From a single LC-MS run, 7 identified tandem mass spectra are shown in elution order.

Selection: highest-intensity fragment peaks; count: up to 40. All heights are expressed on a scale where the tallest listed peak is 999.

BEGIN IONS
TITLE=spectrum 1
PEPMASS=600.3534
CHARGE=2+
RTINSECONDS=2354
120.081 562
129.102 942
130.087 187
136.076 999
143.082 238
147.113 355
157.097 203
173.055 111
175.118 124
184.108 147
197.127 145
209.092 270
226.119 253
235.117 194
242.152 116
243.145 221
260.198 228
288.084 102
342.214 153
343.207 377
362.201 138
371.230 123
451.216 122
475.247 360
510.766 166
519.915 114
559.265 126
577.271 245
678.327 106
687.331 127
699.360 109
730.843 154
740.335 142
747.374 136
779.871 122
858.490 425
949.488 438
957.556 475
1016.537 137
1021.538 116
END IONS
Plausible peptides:
  NKVEQLVELK, probable, 90%
Chemical formula: C53H94N14O17
Precursor error: +0.1 ppm
Bonds covered: 4 of 9
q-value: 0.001
Order taken from the database: N1-K2, E4-E8
Explained peaks: 147.113 y1, 260.198 y2, 858.490 y7, 957.556 y8, 243.145 b2, 342.214 b3, 129.102 y1-H2O, 130.087 y1-NH3, 371.230 y3-H2O, 226.119 b2-NH3

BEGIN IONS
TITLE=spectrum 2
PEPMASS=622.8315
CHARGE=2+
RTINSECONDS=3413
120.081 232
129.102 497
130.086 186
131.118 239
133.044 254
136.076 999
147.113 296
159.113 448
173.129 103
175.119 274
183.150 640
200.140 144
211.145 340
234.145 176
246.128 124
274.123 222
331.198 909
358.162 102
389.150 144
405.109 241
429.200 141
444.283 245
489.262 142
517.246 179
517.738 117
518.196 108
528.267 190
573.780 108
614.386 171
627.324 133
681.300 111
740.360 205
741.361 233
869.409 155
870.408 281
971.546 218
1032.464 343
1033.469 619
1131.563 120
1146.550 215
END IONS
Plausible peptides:
  IC(cam)DEIAVIPSK, secure, 99%
Chemical formula: C54H93N13O18S
Precursor error: +0.2 ppm
Bonds covered: 9 of 10
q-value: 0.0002
Order taken from the database: A6-V7
Explained peaks: 147.113 y1, 234.145 y2, 331.198 y3, 444.283 y4, 614.386 y6, 971.546 y9, 1131.563 y10, 274.123 b2, 389.150 b3, 518.196 b4, 129.102 y1-H2O, 130.086 y1-NH3, 246.128 a2, 358.162 int(DEI), 405.109 int(C(cam)DE), 429.200 int(DEIA), 133.044 imm C(cam)

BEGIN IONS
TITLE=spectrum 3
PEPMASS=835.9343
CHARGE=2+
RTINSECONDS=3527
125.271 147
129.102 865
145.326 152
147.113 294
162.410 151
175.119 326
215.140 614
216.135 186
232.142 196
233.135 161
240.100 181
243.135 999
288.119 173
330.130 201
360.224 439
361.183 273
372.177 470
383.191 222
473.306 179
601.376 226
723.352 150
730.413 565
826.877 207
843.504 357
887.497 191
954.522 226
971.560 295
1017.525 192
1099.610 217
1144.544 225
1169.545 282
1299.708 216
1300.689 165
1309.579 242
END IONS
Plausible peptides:
  LEEAEQQIEQLNVK, secure, 99%
Chemical formula: C71H119N19O27
Precursor error: +1.1 ppm
Bonds covered: 10 of 13
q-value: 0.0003
Order taken from the database: L1-E2, A4-E5, N12-V13
Explained peaks: 147.113 y1, 360.224 y3, 473.306 y4, 601.376 y5, 730.413 y6, 843.504 y7, 971.560 y8, 1099.610 y9, 1299.708 y11, 243.135 b2, 372.177 b3, 129.102 y1-H2O, 954.522 y8-NH3, 215.140 a2, 330.130 int(EEA)

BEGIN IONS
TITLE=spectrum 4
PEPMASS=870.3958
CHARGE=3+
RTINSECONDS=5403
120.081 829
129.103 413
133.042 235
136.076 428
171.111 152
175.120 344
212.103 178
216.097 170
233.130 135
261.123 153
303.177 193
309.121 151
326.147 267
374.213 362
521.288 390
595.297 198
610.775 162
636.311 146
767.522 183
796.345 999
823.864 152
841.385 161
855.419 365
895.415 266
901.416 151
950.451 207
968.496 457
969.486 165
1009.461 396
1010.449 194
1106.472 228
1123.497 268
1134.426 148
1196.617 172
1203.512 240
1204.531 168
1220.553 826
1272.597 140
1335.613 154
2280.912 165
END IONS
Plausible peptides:
  KFSTMPYLFC(cam)NPNNVC(cam)DFAQR, secure, 99%
Chemical formula: C115H169N31O33S3
Precursor error: -0.2 ppm
Bonds covered: 13 of 20
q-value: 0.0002
Order taken from the database: K1-M5, P6-Y7, F9-N11
Explained peaks: 175.120 y1, 303.177 y2, 374.213 y3, 521.288 y4, 636.311 y5, 796.345 y6, 895.415 y7, 1009.461 y8, 1123.497 y9, 1220.553 y10, 610.775 y10 2+, 595.297 b5, 855.419 b7, 968.496 b8, 1106.472 y9-NH3, 1203.512 y10-NH3, 212.103 int(NP), 233.130 int(PY-CO), 261.123 int(PY), 326.147 int(NPN), 120.081 imm F, 133.042 imm C(cam), 136.076 imm Y

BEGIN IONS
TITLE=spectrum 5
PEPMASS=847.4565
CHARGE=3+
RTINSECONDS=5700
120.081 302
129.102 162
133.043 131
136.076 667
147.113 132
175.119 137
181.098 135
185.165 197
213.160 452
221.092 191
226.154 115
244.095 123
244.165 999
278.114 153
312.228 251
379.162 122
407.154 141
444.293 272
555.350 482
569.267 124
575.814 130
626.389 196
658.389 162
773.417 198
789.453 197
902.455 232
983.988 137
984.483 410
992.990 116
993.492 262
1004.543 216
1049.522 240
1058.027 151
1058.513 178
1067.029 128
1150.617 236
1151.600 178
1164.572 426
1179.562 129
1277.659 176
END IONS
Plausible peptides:
  VLVVGNPANTNALIC(cam)SQYAPTIPK, probable, 90%
Chemical formula: C113H186N30O34S
Precursor error: +0.3 ppm
Bonds covered: 11 of 23
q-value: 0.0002
Order taken from the database: V1-L2, V4-A12, S16-Q17, P20-I22
Explained peaks: 147.113 y1, 244.165 y2, 555.350 y5, 626.389 y6, 789.453 y7, 1004.543 y9, 1164.572 y10, 1277.659 y11, 213.160 b2, 312.228 b3, 1150.617 b12, 129.102 y1-H2O, 226.154 y2-H2O, 185.165 a2, 379.162 int(SQY), 569.267 int(PANTNA), 133.043 imm C(cam), 136.076 imm Y

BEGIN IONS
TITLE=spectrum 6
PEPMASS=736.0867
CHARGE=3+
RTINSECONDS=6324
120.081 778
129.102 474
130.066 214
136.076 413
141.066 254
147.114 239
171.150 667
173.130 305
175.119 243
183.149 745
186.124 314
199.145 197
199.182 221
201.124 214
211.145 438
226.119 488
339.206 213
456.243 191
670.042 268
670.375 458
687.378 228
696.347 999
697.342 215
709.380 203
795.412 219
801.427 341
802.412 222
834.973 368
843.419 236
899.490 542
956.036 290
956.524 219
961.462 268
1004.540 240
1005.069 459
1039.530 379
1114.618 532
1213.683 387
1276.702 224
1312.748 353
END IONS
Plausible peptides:
  VVPLEGGEIVVSLLNERPSAK, secure, 99%
Chemical formula: C98H168N26O31
Precursor error: +0.6 ppm
Bonds covered: 10 of 20
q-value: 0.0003
Order taken from the database: G6-I9, S12-L14, E16-A20
Explained peaks: 147.114 y1, 687.378 y6, 801.427 y7, 1114.618 y10, 1213.683 y11, 1312.748 y12, 834.973 y16 2+, 899.490 y17 2+, 956.036 y18 2+, 1004.540 y19 2+, 670.042 y19 3+, 199.145 b2, 129.102 y1-H2O, 201.124 y2-NH3, 171.150 a2, 670.375 y19 3+ M+1

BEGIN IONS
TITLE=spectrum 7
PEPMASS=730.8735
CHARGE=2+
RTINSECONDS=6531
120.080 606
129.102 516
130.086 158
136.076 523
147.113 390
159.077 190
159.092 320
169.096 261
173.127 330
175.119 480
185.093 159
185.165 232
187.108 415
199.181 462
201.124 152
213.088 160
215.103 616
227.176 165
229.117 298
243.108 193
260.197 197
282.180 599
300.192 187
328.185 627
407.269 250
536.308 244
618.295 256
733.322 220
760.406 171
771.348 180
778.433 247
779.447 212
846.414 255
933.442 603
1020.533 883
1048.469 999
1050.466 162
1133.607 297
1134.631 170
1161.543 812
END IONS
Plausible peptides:
  VSILDSLDQWER, secure, 99%
Chemical formula: C64H101N17O22
Precursor error: +1.2 ppm
Bonds covered: 8 of 11
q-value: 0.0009
Order taken from the database: V1-S2, Q9-E11
Explained peaks: 175.119 y1, 618.295 y4, 733.322 y5, 846.414 y6, 933.442 y7, 1048.469 y8, 1161.543 y9, 187.108 b2, 300.192 b3, 169.096 b2-H2O, 282.180 b3-H2O, 159.092 imm W
Likely co-fragmented peptide: VDLLNQEIEFLK, charge 2, m/z 730.90; its peaks: 147.113 y1, 215.103 b2, 260.197 y2, 328.185 b3, 536.308 y4, 778.433 y6, 1020.533 y8

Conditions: Enzyme: trypsin. Instrument of acquisition: Q Exactive HF.